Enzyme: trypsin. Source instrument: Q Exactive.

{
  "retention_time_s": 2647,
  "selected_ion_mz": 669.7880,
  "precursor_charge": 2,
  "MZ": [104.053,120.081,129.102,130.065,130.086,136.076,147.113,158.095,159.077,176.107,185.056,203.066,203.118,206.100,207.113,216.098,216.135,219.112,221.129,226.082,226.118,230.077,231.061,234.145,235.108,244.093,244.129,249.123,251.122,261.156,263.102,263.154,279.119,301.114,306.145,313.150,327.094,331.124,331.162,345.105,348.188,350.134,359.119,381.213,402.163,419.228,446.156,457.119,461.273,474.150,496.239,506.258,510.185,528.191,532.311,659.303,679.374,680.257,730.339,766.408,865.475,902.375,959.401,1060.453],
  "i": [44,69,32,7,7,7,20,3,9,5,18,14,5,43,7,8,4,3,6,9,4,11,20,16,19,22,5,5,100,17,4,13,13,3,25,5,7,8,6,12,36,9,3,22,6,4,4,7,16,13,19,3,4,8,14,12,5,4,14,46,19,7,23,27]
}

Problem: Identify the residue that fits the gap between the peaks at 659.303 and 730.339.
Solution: The spacing of 71.036 matches alanine (A), whose residue mass is 71.037.

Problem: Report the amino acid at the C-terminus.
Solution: Lysine, written K.

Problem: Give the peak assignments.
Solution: 104.053 [immonium M], 120.081 [immonium F], 129.102 [y1-H2O], 130.086 [y1-NH3], 136.076 [immonium Y], 147.113 [y1], 159.077 [internal TG], 207.113 [internal AY-CO], 216.098 [internal TGG], 216.135 [y2-H2O], 221.129 [internal FT-CO], 230.077 [internal GGD], 234.145 [y2], 235.108 [internal AY], 244.093 [internal GDA], 249.123 [internal FT], 251.122 [a2], 263.102 [internal DF], 279.119 [b2], 301.114 [internal GGDA], 306.145 [internal FTG], 331.124 [internal TGGD], 350.134 [internal DAY], 381.213 [y3], 496.239 [y4], 659.303 [y5], 730.339 [y6], 902.375 [y8], 959.401 [y9], 1060.453 [y10]

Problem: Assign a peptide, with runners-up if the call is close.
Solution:
1. MFTGGDAYDFSK (very high)

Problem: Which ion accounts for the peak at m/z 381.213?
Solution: The ion at m/z 381.213 is y3, corresponding to the last 3 residues (FSK), charge 1+.

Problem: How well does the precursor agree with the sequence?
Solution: Calculated m/z: 669.7872; error: +1.2 ppm.

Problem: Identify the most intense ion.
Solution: m/z 251.122 is assigned as a2, that is, the first 2 residues (MF), charge 1+, minus CO.

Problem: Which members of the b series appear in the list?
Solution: b2.